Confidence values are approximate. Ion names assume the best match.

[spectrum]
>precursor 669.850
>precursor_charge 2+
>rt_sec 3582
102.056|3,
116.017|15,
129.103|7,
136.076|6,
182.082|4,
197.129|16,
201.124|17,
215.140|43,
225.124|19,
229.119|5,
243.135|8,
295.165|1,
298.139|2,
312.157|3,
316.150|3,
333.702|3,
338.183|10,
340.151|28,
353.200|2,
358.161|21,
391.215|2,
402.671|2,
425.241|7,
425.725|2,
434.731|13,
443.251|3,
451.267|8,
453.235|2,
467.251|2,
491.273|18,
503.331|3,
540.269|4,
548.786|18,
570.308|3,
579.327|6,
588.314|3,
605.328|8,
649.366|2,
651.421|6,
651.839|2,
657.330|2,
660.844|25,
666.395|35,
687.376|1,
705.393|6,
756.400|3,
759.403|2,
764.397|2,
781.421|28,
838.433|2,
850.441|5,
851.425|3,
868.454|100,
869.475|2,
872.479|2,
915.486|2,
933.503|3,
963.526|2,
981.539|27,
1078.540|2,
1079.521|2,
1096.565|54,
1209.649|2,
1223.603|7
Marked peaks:
y1	182.08
y2	338.18
y3	451.27
y5	666.40
y5++	333.70
y6	781.42
y6++	391.22
y7	868.45
y7++	434.73
y8	981.54
y8++	491.27
y9	1096.57
y9++	548.79
y10	1209.65
y10++	605.33
b2	243.14
b3	358.16
y5-NH3	649.37
y6-NH3	764.40
y7-H2O	850.44
y7-NH3	851.43
y7-H2O++	425.73
y8-H2O	963.53
b2-H2O	225.12
b3-H2O	340.15
b4-H2O	453.24
b5-H2O	540.27
b10-H2O++	570.31
a1	102.06
a2	215.14
prec-H2O++	660.84
internal IS	201.12
internal LD	229.12
internal DIS-H2O	298.14
internal DIS	316.15
immonium Y	136.08
Proposed peptide: ELDISDSKIRY
Estimated confidence: 99%
Alternatives: none close
Mods: none
Intensity explained: 82%
Backbone bonds with an ion: 9 of 10
Stretches of unproven order: S7-K8

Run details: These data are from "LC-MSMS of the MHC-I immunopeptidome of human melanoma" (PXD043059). The sample under study is from Homo sapiens. There was no protease digestion in this experiment. The instrument in this experiment was orbitrap.